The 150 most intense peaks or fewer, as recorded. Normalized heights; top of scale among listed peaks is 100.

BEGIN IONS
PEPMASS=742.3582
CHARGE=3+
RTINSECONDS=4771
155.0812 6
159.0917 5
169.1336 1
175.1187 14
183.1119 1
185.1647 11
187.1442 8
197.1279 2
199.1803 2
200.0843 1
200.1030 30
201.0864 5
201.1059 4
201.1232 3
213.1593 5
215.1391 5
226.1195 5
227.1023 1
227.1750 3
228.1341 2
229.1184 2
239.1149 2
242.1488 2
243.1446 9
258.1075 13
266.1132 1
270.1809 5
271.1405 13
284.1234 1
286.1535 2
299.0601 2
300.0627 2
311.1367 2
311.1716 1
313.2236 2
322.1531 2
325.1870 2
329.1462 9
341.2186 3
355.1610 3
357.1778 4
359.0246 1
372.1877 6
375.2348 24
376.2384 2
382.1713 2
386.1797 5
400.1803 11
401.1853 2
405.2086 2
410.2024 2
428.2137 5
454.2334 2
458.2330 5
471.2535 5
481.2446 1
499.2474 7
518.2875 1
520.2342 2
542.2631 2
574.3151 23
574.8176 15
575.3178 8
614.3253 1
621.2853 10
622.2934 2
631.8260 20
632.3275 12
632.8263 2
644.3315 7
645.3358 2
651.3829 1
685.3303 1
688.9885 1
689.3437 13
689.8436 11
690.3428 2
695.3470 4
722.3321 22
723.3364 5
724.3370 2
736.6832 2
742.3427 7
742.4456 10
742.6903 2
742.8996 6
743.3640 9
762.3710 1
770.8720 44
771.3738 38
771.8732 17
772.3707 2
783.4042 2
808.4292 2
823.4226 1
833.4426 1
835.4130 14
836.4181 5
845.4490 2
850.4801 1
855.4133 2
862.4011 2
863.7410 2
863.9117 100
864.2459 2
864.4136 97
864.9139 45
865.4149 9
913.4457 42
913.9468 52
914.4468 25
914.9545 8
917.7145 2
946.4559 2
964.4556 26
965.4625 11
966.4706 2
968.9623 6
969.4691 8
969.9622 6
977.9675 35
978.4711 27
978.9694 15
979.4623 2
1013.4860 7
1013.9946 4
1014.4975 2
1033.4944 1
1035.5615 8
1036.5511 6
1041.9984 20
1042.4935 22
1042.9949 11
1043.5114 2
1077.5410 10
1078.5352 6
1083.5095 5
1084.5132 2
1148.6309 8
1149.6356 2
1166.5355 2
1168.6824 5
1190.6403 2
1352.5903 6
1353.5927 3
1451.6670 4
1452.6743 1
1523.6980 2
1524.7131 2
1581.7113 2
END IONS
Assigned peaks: 175.12 (y1); 375.23 (y3); 644.33 (y6); 574.32 (y10++); 631.83 (y11++); 689.34 (y12++); 770.87 (y13++); 863.91 (y14++); 913.45 (y15++); 977.97 (y16++); 1013.49 (y17++); 1042.00 (y18++); 200.10 (b3); 271.14 (b4); 400.18 (b5); 499.25 (b6); 685.33 (b7); 783.40 (y7-NH3); 1523.70 (y13-NH3); 968.96 (y16-H2O++); 382.17 (b5-H2O); 481.24 (b6-H2O); 243.14 (a4); 372.19 (a5); 471.25 (a6); 736.68 (parent-NH3+++); 155.08 (int(PG)); 183.11 (int(SL-H2O)); 201.09 (int(AE)); 201.12 (int(SL)); 229.12 (int(EV)); 258.11 (int(GAE)); 286.15 (int(VW)); 329.15 (int(AGAE)); 357.18 (int(GAEV)); 159.09 (imm W); 201.11 (b3 iso1); 376.24 (y3 iso1); 401.19 (b5 iso1); 574.82 (y10++ iso1); 575.32 (y10++ iso2); 632.33 (y11++ iso1); 632.83 (y11++ iso2); 645.34 (y6 iso1); 689.84 (y12++ iso1); 690.34 (y12++ iso2); 771.37 (y13++ iso1); 771.87 (y13++ iso2); 772.37 (y13++ iso3); 864.41 (y14++ iso1); 864.91 (y14++ iso2); 865.41 (y14++ iso3); 913.95 (y15++ iso1); 914.45 (y15++ iso2); 914.95 (y15++ iso3); 969.47 (y16-H2O++ iso1); 969.96 (y16-H2O++ iso2); 978.47 (y16++ iso1); 978.97 (y16++ iso2); 979.46 (y16++ iso3); 1013.99 (y17++ iso1); 1014.50 (y17++ iso2); 1042.49 (y18++ iso1); 1042.99 (y18++ iso2); 1524.71 (y13-NH3 iso1)
Shortlist:
* AAGAEVWYDDFSLRPGDSLR: 99%
Modified residues: none | Elemental formula: C99H145N27O32 | Calculated mass: 2224.0549 Da | Mass error: -1.0 ppm | Explained intensity: 73% | Bond coverage: 12 of 19 | Source protein: NAD(+) hydrolase PdTIR (Pden_0113, A1AY86) | Protein's organism: Paracoccus denitrificans | Neutral mass: 2224.053 Da

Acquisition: Sample source (organism): Paracoccus denitrificans SD1. Conditions of this sample: material: cells. The enzyme used for digestion was trypsin. Instrument: Orbitrap Exploris 480, HCD.